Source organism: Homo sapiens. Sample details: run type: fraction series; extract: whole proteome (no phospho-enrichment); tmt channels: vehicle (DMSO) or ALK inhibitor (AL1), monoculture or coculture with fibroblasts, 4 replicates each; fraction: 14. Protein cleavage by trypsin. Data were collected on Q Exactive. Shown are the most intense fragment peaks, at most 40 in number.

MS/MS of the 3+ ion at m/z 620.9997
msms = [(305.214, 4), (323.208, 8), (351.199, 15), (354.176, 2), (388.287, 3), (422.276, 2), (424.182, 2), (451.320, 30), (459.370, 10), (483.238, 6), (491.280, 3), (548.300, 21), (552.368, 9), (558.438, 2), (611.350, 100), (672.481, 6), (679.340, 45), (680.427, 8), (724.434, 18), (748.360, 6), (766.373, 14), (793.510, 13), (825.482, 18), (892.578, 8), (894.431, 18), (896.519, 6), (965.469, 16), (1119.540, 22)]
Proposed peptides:
1. (+304.21)-GEGMSQAATIC(+57.02)K(+304.21), 99%
Precursor error: +2.3 ppm
Cleavages seen: 10 of 11
Protein match: Fumarylacetoacetase (FAH, P16930)
Location: 305-316
Precursor neutral mass: 1859.977 Da
Marked peaks:
  451.320 y1
  611.350 y2
  724.434 y3
  825.482 y4
  896.519 y5
  491.280 b2
  548.300 b3
  679.340 b4
  766.373 b5
  894.431 b6
  965.469 b7
  748.360 b5-18
  1119.540 b9-18
  305.214 tag ion